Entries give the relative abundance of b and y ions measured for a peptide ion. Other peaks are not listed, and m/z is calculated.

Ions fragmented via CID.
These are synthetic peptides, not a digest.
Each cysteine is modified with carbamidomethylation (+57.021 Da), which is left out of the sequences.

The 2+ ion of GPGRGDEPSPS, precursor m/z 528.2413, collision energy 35
- 203.103=559 = y2
- 290.135=50 = y3
- 368.204=30 = b4
- 383.678=50 = b8^2+
- 387.187=220 = y4
- 425.226=10 = b5
- 427.194=110 = b9^2+
- 451.204=40 = y9^2+
- 475.720=380 = b10^2+
- 499.731=60 = y10^2+
- 516.230=529 = y5
- 540.253=130 = b6
- 631.257=10 = y6
- 669.295=420 = b7
- 688.278=170 = y7
- 766.348=70 = b8
- 853.380=999 = b9
- 901.401=10 = y9

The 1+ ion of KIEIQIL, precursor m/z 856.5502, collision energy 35
- 242.186=10 = b2
- 371.229=100 = b3
- 484.313=240 = b4
- 486.329=10 = y4
- 612.372=170 = b5
- 615.371=20 = y5
- 725.456=999 = b6
- 728.455=20 = y6

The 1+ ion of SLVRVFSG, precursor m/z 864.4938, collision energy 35
- 300.192=110 = b3
- 310.140=30 = y3
- 409.208=80 = y4
- 456.293=999 = b4
- 555.361=240 = b5
- 565.309=190 = y5
- 664.378=180 = y6
- 702.430=270 = b6
- 777.462=120 = y7
- 789.462=699 = b7

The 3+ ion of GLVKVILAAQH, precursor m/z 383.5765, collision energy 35
- 156.077=20 = y1
- 171.113=60 = b2
- 178.090=20 = y3^2+
- 213.608=180 = y4^2+
- 270.181=230 = b3
- 284.135=40 = y2
- 305.718=999 = b6^2+
- 326.692=30 = y6^2+
- 355.172=280 = y3
- 362.260=310 = b7^2+
- 398.276=220 = b4
- 426.210=509 = y4
- 433.297=40 = b9^2+
- 440.274=50 = y8^2+
- 489.808=430 = y9^2+
- 497.345=50 = b5
- 539.294=90 = y5
- 610.429=260 = b6
- 652.378=50 = y6
- 723.513=110 = b7
- 794.550=10 = b8

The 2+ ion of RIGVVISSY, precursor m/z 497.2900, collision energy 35
- 182.081=490 = y1
- 263.179=10 = b5^2+
- 269.113=360 = y2
- 270.192=60 = b2
- 319.721=130 = b6^2+
- 327.214=20 = b3
- 356.145=539 = y3
- 363.237=20 = b7^2+
- 406.753=240 = b8^2+
- 426.282=250 = b4
- 469.229=380 = y4
- 525.351=400 = b5
- 568.298=190 = y5
- 638.435=999 = b6
- 667.366=20 = y6
- 724.388=20 = y7
- 725.467=450 = b7
- 812.499=749 = b8

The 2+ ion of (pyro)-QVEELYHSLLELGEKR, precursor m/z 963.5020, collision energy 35
- 303.214=150 = y2
- 340.150=70 = b3
- 432.257=20 = y3
- 469.193=390 = b4
- 489.278=140 = y4
- 582.277=370 = b5
- 591.336=150 = y10^2+
- 602.362=390 = y5
- 672.867=170 = y11^2+
- 729.409=220 = y12^2+
- 731.405=370 = y6
- 745.340=80 = b6
- 793.930=180 = y13^2+
- 844.489=400 = y7
- 858.452=70 = y14^2+
- 882.399=310 = b7
- 957.573=140 = y8
- 969.431=100 = b8
- 1044.605=999 = y9
- 1082.515=120 = b9
- 1181.664=829 = y10
- 1195.599=210 = b10
- 1324.642=250 = b11
- 1344.727=320 = y11
- 1437.726=110 = b12
- 1457.811=30 = y12
- 1494.747=20 = b13
- 1623.790=140 = b14
- 1751.885=100 = b15

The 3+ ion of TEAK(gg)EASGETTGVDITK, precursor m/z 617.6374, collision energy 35
- 231.098=250 = b2
- 248.160=60 = y2
- 272.640=20 = b4^2+
- 288.174=30 = y5^2+
- 302.135=70 = b3
- 316.684=60 = y6^2+
- 361.245=60 = y3
- 367.208=70 = y7^2+
- 372.680=120 = b6^2+
- 416.196=60 = b7^2+
- 417.732=150 = y8^2+
- 444.707=110 = b8^2+
- 476.271=250 = y4
- 482.253=60 = y9^2+
- 509.228=190 = b9^2+
- 510.764=70 = y10^2+
- 544.273=150 = b4
- 554.280=140 = y11^2+
- 559.752=300 = b10^2+
- 575.340=250 = y5
- 589.799=230 = y12^2+
- 610.276=30 = b11^2+
- 632.361=719 = y6
- 638.786=70 = b12^2+
- 654.320=40 = y13^2+
- 673.315=100 = b5
- 688.320=150 = b13^2+
- 733.409=460 = y7
- 744.352=180 = b6
- 745.834=160 = b14^2+
- 775.389=250 = y14^2+
- 802.376=999 = b15^2+
- 810.907=869 = y15^2+
- 831.384=170 = b7
- 834.457=330 = y8
- 852.900=190 = b16^2+
- 875.429=100 = y16^2+
- 888.406=70 = b8
- 963.499=60 = y9
- 1017.448=110 = b9
- 1020.521=60 = y10
- 1107.553=10 = y11
- 1118.496=20 = b10
- 1178.590=10 = y12

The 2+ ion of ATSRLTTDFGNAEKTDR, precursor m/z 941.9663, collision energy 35
- 391.194=10 = y3
- 416.225=30 = b4
- 519.289=100 = y4
- 630.357=20 = b6
- 648.331=20 = y5
- 719.368=30 = y6
- 731.405=20 = b7
- 812.408=20 = y14^2+
- 833.411=20 = y7
- 846.432=999 = b8
- 854.910=40 = b16^2+
- 855.924=20 = y15^2+
- 890.433=50 = y8
- 906.448=20 = y16^2+
- 993.500=40 = b9
- 1037.501=869 = y9
- 1050.521=10 = b10
- 1152.528=40 = y10
- 1164.564=40 = b11
- 1235.601=40 = b12
- 1253.576=40 = y11
- 1354.623=50 = y12
- 1364.644=140 = b13
- 1467.707=50 = y13
- 1492.739=20 = b14
- 1708.814=290 = b16
- 1710.841=10 = y15

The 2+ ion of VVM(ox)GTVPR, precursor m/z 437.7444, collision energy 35
- 175.119=20 = y1
- 199.144=310 = b2
- 272.172=270 = y2
- 338.676=919 = y6^2+
- 346.180=330 = b3
- 371.240=150 = y3
- 388.210=340 = y7^2+
- 403.201=50 = b4
- 472.288=90 = y4
- 504.249=60 = b5
- 529.309=729 = y5
- 603.317=90 = b6
- 676.345=999 = y6
- 775.413=10 = y7

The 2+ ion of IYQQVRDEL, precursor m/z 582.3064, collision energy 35
- 261.145=10 = y2
- 277.155=220 = b2
- 376.171=50 = y3
- 394.724=20 = b6^2+
- 405.213=180 = b3
- 444.233=250 = y7^2+
- 452.238=70 = b7^2+
- 516.759=999 = b8^2+
- 525.764=500 = y8^2+
- 532.273=539 = y4
- 533.272=200 = b4
- 631.341=240 = y5
- 632.340=300 = b5
- 759.400=470 = y6
- 788.441=170 = b6
- 887.458=639 = y7
- 903.468=80 = b7
- 1032.511=80 = b8
- 1050.521=70 = y8

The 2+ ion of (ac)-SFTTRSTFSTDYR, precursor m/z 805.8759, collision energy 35
- 338.182=519 = y2
- 635.315=30 = b5
- 641.289=30 = y5
- 788.357=50 = y6
- 823.394=10 = b7
- 889.405=20 = y7
- 970.463=30 = b8
- 976.437=70 = y8
- 1057.495=20 = b9
- 1158.543=20 = b10
- 1273.570=999 = b11
- 1436.633=30 = b12

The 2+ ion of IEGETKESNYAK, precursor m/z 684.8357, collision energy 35
- 218.150=70 = y2
- 243.134=180 = b2
- 300.155=40 = b3
- 381.213=190 = y3
- 420.217=20 = y7^2+
- 429.198=80 = b4
- 470.740=140 = y8^2+
- 494.733=20 = b9^2+
- 495.256=70 = y4
- 530.246=30 = b5
- 535.262=40 = y9^2+
- 563.772=999 = y10^2+
- 576.264=10 = b10^2+
- 582.288=290 = y5
- 611.783=20 = b11^2+
- 628.294=669 = y11^2+
- 658.341=120 = b6
- 711.331=390 = y6
- 787.383=20 = b7
- 839.426=190 = y7
- 940.473=350 = y8
- 988.458=60 = b9
- 1069.516=70 = y9
- 1126.537=579 = y10
- 1151.521=70 = b10
- 1222.559=120 = b11
- 1255.580=30 = y11